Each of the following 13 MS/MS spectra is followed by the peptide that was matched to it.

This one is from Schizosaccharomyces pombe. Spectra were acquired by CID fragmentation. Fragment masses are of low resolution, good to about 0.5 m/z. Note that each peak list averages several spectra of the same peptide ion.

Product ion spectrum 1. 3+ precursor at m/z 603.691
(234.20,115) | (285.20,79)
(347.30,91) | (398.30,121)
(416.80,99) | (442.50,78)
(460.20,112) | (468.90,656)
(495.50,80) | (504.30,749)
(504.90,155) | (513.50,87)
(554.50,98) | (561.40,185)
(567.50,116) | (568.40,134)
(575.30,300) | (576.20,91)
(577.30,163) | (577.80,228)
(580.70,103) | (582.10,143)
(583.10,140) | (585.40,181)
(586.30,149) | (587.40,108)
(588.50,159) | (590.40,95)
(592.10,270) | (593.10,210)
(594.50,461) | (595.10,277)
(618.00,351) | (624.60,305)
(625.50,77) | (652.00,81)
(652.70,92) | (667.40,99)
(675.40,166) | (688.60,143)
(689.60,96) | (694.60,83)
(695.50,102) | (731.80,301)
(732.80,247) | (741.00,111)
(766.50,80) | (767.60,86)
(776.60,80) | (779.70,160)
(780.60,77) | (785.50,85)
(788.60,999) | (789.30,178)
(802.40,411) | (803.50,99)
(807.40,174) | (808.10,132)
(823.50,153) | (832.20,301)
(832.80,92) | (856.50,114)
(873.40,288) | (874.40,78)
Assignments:
y2 +SK: 234.20
y3 +I: 347.30
y4 +L: 460.20
y5 +D: 575.30
y7 +NL: 802.40
y8 +A: 873.40
b7: 695.50
b8 +A: 766.50
b9 +G: 823.50
b10^2+ +L: 468.90
b11^2+ +A: 504.30
b12^2+ +N: 561.40
b13^2+ +L: 618.00
b14^2+ +D: 675.40
b15^2+ +L: 731.80
b16^2+ +I: 788.60
b17^2+ +S: 832.20
b11-H2O^2+: 495.50
y5 isotope: 576.20
y7 isotope: 803.50
y8 isotope: 874.40
Peptide candidates:
1) TLRPAGVAGLANLDLISK (firm, 99%)

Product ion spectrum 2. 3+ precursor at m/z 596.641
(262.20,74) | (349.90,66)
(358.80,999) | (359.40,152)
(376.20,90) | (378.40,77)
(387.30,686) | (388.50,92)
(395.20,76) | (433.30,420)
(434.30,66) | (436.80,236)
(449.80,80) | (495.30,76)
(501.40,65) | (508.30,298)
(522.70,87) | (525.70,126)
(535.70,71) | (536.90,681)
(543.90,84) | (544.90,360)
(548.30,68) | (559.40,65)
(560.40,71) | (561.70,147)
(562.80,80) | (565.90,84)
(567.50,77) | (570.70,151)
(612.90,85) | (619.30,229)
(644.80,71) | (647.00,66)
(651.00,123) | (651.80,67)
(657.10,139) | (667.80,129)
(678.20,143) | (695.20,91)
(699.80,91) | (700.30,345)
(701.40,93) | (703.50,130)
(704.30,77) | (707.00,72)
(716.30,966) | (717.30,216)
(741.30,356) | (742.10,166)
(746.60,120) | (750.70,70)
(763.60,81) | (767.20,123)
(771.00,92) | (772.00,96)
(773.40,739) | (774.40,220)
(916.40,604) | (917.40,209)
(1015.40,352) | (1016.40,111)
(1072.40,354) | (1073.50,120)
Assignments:
y2 +SR: 262.20
y3 +N: 376.20
y4 +G: 433.30
y5 +W: 619.30
y6 +P: 716.30
y6^2+: 358.80
y7 +G: 773.40
y7^2+: 387.30
y8^2+ +V: 436.80
y9^2+ +E: 501.40
y10^2+ +S: 544.90
y12^2+ +GF: 647.00
b4: 395.20
b7 +TGF: 700.30
b9 +SE: 916.40
b10 +V: 1015.40
b10^2+: 508.30
b11 +G: 1072.40
b11^2+: 536.90
b13^2+ +PW: 678.20
b14^2+ +G: 707.00
y10-H2O^2+: 535.70
b9-H2O^2+: 449.80
y4 isotope: 434.30
b7 isotope: 701.40
y6 isotope: 717.30
y7 isotope: 774.40
b9 isotope: 917.40
b10 isotope: 1016.40
b11 isotope: 1073.50
Peptide candidates:
1) VPVVTGFSEVGPWGNSR (firm, 99%)

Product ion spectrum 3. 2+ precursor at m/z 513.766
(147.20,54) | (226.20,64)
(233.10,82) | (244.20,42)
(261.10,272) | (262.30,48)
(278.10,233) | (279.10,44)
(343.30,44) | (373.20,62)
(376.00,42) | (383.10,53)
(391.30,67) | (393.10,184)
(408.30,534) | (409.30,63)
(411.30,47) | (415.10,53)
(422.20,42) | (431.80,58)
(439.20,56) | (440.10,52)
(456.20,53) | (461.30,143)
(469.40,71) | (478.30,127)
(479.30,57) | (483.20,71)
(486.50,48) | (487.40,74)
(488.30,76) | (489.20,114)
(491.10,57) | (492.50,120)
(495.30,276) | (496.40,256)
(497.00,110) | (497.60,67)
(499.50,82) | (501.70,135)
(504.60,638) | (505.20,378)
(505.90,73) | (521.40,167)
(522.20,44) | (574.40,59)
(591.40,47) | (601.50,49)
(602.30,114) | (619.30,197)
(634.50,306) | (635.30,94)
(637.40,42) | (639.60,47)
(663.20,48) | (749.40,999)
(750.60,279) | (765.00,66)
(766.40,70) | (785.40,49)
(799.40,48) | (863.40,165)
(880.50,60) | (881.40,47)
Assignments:
y1 +K: 147.20
y3 +FN: 408.30
y4 +L: 521.40
y5 +L: 634.50
y6 +D: 749.40
y7 +N: 863.40
b2 +YN: 278.10
b3 +D: 393.10
b5 +LL: 619.30
b6 +F: 766.40
b7 +N: 880.50
y2-NH3: 244.20
b4-H2O: 488.30
b4-NH3: 489.20
b5-NH3: 602.30
y2 or b2-NH3: 261.10
prec-H2O^2+: 504.60
y3 isotope: 409.30
y6 isotope: 750.60
Peptide candidates:
1) YNDLLFNK (firm, 99%)

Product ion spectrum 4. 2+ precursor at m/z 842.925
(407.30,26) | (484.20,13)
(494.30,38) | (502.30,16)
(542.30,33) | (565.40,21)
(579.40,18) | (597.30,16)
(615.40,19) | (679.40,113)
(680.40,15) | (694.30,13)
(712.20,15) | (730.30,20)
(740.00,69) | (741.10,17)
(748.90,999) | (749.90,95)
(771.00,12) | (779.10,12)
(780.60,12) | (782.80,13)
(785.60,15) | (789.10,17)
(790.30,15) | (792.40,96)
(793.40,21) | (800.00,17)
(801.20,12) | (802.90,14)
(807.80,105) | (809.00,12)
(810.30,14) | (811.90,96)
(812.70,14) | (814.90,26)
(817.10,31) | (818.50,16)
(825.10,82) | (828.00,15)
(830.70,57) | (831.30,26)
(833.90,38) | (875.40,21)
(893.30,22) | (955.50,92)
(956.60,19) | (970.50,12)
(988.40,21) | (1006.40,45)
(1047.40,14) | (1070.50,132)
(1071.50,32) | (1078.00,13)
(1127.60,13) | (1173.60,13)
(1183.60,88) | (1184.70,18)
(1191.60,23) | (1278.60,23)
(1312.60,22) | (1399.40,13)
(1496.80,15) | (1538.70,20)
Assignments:
y3 +FIK: 407.30
y4 +S: 494.30
y5 +A: 565.40
y6 +N: 679.40
y7 +I: 792.40
y8 +Y: 955.50
y9 +D: 1070.50
y10 +L: 1183.60
y11 +E: 1312.60
y13^2+ +PS: 748.90
b7: 730.30
b8 +Y: 893.30
b9 +I: 1006.40
b11 +NA: 1191.60
b12 +S: 1278.60
b14 +FI: 1538.70
y13-H2O^2+: 740.00
b8-H2O: 875.40
b9-H2O: 988.40
prec-H2O^2+: 833.90
y6 isotope: 680.40
y7 isotope: 793.40
y8 isotope: 956.60
y9 isotope: 1071.50
y10 isotope: 1184.70
Peptide candidates:
1) TSPSELDYINASFIK (firm, 99%)

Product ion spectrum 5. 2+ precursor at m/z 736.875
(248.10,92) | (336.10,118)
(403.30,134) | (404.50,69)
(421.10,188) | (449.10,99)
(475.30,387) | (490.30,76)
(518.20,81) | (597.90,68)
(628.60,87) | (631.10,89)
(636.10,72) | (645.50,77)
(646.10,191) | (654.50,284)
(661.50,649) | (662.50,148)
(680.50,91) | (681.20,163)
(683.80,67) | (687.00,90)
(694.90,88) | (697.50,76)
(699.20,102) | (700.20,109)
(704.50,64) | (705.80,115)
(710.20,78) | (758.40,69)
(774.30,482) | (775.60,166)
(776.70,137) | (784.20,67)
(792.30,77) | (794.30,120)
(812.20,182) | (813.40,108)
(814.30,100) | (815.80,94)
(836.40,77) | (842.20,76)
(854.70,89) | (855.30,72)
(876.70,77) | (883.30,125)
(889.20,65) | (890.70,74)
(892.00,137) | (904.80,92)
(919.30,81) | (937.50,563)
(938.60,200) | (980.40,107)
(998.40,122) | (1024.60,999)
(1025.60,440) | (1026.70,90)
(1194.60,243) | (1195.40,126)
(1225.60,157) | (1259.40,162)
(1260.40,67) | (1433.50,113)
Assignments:
y2 +TK: 248.10
y4 +NI: 475.30
y5 +W: 661.50
y6 +L: 774.30
y7 +Y: 937.50
y8 +S: 1024.60
y10 +GL: 1194.60
y10^2+: 597.90
b3 +YDG: 336.10
b4 +L: 449.10
b6 +SY: 699.20
b8 +LW: 998.40
b10 +NI: 1225.60
b5-H2O: 518.20
b6-H2O: 681.20
b7-H2O: 794.30
b8-H2O: 980.40
a4: 421.10
y5 isotope: 662.50
y7 isotope: 938.60
y8 isotope: 1025.60
y10 isotope: 1195.40
Peptide candidates:
1) YDGLSYLWNITK (firm, 99%)

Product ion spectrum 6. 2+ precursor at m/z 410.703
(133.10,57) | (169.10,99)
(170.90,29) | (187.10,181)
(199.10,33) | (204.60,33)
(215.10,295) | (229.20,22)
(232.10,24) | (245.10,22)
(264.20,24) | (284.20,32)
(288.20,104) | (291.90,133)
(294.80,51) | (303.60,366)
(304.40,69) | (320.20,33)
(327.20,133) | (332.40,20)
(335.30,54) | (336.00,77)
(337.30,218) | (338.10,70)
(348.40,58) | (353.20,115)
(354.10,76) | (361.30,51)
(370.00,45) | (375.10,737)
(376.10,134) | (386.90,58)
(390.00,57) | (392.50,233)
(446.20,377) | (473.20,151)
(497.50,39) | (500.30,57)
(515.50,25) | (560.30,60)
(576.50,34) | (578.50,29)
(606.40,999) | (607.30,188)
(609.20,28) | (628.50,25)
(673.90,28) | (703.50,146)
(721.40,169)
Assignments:
y2 +IR: 288.20
y5 +C[+57.0215]AS: 606.40
y5^2+: 303.60
y6 +D: 721.40
b2 +VD: 215.10
a2: 187.10
b3 or y3: 375.10
y4 or b4: 446.20
y5 isotope: 607.30
Peptide candidates:
1) VDC[+57.0215]ASIR (firm, 99%)

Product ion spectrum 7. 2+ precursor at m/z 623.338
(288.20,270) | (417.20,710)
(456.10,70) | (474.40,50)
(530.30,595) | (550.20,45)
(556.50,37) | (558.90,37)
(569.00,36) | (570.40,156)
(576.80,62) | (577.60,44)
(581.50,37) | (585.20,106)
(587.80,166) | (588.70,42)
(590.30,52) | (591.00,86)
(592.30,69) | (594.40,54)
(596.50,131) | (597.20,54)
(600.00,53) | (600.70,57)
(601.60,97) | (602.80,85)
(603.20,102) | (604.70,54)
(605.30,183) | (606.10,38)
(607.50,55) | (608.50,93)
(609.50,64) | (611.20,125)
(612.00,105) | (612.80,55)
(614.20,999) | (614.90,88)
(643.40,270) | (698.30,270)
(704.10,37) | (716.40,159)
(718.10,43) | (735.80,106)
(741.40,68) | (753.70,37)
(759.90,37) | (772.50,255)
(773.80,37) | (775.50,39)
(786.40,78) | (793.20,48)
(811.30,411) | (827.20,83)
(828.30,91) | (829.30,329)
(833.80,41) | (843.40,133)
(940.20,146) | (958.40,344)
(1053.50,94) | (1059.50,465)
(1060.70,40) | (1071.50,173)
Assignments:
y3 +EIR: 417.20
y4 +L: 530.30
y5 +L: 643.40
y6 +E: 772.50
y7 +A: 843.40
y9 +TD: 1059.50
b6: 603.20
b7 +L: 716.40
b8 +L: 829.30
b10 +EI: 1071.50
b5-H2O: 456.10
b6-H2O: 585.20
b7-H2O: 698.30
b8-H2O: 811.30
b10-H2O: 1053.50
y2 or b3: 288.20
y8 or b9: 958.40
prec-H2O^2+: 614.20
y9 isotope: 1060.70
Peptide candidates:
1) SVTDAELLEIR (firm, 99%)

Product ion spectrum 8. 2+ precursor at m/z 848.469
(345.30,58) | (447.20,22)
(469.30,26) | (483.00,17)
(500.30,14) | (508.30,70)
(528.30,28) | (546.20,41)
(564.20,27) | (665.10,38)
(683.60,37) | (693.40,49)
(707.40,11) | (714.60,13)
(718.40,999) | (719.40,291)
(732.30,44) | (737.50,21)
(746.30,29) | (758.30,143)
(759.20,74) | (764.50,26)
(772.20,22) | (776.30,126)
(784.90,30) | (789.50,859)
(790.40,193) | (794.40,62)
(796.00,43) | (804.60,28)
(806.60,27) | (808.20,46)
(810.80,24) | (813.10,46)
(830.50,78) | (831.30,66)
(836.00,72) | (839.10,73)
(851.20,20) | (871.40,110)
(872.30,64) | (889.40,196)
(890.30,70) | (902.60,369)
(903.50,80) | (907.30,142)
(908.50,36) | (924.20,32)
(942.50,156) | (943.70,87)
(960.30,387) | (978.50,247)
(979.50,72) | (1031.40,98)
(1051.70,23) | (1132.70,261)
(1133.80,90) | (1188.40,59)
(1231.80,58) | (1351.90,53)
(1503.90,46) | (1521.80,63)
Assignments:
y3 +GLR: 345.30
y4 +Y: 508.30
y6 +PI: 718.40
y7 +A: 789.50
y8 +I: 902.60
y9 +E: 1031.40
y10 +T: 1132.70
y11 +V: 1231.80
b5: 564.20
b7 +TE: 794.40
b8 +I: 907.30
b9 +A: 978.50
b14: 1521.80
b4-H2O: 447.20
b5-H2O: 546.20
b7-H2O: 776.30
b8-H2O: 889.40
b14-H2O: 1503.90
y6 isotope: 719.40
y7 isotope: 790.40
b8-H2O isotope: 890.30
y8 isotope: 903.50
b9 isotope: 979.50
y10 isotope: 1133.80
Peptide candidates:
1) TLSYVTEIAPIYGLR (firm, 99%)

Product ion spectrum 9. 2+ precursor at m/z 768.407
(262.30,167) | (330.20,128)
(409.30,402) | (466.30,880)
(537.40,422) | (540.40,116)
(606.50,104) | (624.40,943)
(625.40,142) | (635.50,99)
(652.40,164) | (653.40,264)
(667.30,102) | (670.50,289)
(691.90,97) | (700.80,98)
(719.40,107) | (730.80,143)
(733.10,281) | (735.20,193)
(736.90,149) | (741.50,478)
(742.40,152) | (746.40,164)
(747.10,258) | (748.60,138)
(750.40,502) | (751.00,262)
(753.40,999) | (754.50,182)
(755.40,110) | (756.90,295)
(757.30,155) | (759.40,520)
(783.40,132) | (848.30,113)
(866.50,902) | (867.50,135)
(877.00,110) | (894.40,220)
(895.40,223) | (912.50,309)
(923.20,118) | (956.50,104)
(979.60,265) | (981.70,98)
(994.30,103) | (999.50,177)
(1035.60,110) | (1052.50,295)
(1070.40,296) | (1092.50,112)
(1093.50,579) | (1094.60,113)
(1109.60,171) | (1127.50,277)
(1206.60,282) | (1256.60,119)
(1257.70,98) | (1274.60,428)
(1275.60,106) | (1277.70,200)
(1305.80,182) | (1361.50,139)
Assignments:
y2 +SR: 262.30
y3 +F: 409.30
y4 +G: 466.30
y5 +A: 537.40
y6 +S: 624.40
y7 +E: 753.40
y8 +L: 866.50
y9 +L: 979.60
y10 +N: 1093.50
y11 +I: 1206.60
y12 +V: 1305.80
b3 +TEV: 330.20
b6 +INL: 670.50
b7 +L: 783.40
b8 +E: 912.50
b9 +S: 999.50
b11 +AG: 1127.50
b12 +F: 1274.60
b5-NH3: 540.40
b6-H2O: 652.40
b8-H2O: 894.40
b9-H2O: 981.70
b10-H2O: 1052.50
b11-H2O: 1109.60
b12-H2O: 1256.60
b6-NH3 or y12^2+: 653.40
prec-H2O^2+: 759.40
y6 isotope: 625.40
y7 isotope: 754.50
y8 isotope: 867.50
y10 isotope: 1094.60
b12 isotope: 1275.60
Peptide candidates:
1) TEVINLLESAGFSR (firm, 99%)

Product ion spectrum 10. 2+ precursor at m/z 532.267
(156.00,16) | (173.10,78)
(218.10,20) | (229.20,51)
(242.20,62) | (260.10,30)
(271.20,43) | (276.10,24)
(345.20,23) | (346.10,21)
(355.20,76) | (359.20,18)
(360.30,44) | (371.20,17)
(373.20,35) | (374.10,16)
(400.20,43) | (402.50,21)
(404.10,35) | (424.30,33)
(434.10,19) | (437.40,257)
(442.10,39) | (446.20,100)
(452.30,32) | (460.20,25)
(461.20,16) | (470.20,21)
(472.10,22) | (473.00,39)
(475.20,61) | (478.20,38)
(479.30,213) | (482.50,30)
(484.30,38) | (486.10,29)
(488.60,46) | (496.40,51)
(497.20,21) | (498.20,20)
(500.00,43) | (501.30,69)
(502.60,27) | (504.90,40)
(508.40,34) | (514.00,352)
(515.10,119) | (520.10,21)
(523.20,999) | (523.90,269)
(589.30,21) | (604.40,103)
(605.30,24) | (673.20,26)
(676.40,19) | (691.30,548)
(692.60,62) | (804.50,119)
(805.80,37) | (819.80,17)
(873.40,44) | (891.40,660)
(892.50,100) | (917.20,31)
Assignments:
y2 +AK: 218.10
y4 +EQ: 475.20
y5 +E: 604.40
y6 +S: 691.30
y7 +I: 804.50
y8 +S: 891.40
y8^2+: 446.20
b2 +TA: 173.10
b3 +S: 260.10
b4 +I: 373.20
b5 +S: 460.20
b6 +E: 589.30
y8-H2O: 873.40
y8-H2O^2+: 437.40
b3-H2O: 242.20
b4-H2O: 355.20
a4: 345.20
prec-H2O^2+: 523.20
y5 isotope: 605.30
y8 isotope: 892.50
Peptide candidates:
1) TASISEEQAK (firm, 99%)

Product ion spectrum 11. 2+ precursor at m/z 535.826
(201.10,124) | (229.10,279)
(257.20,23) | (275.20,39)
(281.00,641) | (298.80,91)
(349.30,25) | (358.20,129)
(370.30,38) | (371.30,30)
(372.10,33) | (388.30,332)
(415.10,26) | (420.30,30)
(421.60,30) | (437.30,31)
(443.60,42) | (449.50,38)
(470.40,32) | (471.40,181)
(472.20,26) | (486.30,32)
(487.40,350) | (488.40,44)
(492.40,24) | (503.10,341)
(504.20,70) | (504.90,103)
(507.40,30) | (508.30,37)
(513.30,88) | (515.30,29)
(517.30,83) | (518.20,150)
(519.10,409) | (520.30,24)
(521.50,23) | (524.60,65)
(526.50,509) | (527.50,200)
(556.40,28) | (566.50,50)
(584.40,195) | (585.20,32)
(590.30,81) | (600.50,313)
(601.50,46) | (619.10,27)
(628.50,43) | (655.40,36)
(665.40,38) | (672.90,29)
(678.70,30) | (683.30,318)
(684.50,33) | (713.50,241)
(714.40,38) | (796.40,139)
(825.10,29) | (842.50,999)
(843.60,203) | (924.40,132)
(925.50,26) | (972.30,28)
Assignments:
y2 +QK: 275.20
y3 +L: 388.30
y4 +V: 487.40
y5 +L: 600.50
y6 +L: 713.50
y7 +E: 842.50
b2 +VE: 229.10
b3 +E: 358.20
b4 +L: 471.40
b5 +L: 584.40
b6 +V: 683.30
b7 +L: 796.40
b8 +Q: 924.40
y2-H2O: 257.20
y3-H2O: 370.30
y4-NH3: 470.40
b6-H2O: 665.40
a2: 201.10
a5: 556.40
prec-H2O^2+: 526.50
b4 isotope: 472.20
y4 isotope: 488.40
y5 isotope: 601.50
y6 isotope: 714.40
y7 isotope: 843.60
b8 isotope: 925.50
Peptide candidates:
1) VEELLVLQK (firm, 99%)

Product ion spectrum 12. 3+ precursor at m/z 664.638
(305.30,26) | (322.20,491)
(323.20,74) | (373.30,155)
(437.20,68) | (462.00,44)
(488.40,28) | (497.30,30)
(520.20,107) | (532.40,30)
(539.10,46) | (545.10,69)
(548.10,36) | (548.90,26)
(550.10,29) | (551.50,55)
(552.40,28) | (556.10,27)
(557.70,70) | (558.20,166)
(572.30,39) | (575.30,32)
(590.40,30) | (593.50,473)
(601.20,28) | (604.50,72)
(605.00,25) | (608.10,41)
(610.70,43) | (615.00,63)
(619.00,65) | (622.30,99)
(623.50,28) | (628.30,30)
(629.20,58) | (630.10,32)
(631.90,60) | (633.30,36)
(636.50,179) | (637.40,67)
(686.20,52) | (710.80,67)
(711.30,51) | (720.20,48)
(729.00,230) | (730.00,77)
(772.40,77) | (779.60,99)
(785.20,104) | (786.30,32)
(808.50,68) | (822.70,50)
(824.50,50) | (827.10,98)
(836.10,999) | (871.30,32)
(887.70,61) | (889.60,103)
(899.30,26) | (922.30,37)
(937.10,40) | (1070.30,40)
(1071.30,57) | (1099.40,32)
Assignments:
y2 +FR: 322.20
y3 +D: 437.20
y5 +GQ: 622.30
y6 +Y: 785.20
y8^2+ +AH: 497.30
y12^2+: 710.80
y13^2+ +H: 779.60
y13^3+: 520.20
y15^2+ +YG: 889.60
y15^3+: 593.50
b5: 572.30
b7 +AE: 772.40
b8 +V: 871.30
b15^2+: 836.10
b15-H2O^2+: 827.10
y6 isotope: 786.30
Peptide candidates:
1) VDYGHAEVQAHYGQDFR (firm, 99%)

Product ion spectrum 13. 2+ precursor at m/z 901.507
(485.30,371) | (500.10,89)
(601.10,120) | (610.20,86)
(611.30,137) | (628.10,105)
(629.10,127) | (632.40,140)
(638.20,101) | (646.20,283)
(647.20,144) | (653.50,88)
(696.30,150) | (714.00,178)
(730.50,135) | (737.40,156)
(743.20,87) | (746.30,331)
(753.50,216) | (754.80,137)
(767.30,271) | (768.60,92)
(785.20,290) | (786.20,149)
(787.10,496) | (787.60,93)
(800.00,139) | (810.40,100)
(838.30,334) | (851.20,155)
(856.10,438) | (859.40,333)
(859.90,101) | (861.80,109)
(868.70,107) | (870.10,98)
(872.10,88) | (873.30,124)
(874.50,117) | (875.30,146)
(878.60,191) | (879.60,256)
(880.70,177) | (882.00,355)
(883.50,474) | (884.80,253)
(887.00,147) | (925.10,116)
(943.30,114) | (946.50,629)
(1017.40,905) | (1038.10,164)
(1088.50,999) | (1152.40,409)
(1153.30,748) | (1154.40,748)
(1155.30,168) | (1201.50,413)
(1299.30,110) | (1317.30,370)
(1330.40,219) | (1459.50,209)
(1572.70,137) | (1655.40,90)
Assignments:
y4: 485.30
y5 +F: 632.40
y6 +N: 746.30
y7 +I: 859.40
y8 +S: 946.50
y9 +A: 1017.40
y10 +A: 1088.50
y11 +L: 1201.50
y12 +E: 1330.40
y13 +E: 1459.50
y13^2+: 730.50
y14 +I: 1572.70
y14^2+: 787.10
b5: 601.10
b6 +L: 714.00
b7 +A: 785.20
b8 +A: 856.10
b9 +S: 943.30
b12 +INF: 1317.30
b6-H2O: 696.30
b7-H2O: 767.30
b8-H2O: 838.30
b11-H2O: 1152.40
b7 isotope: 786.20
Peptide candidates:
1) TQIEELAASINFPLKK (firm, 99%)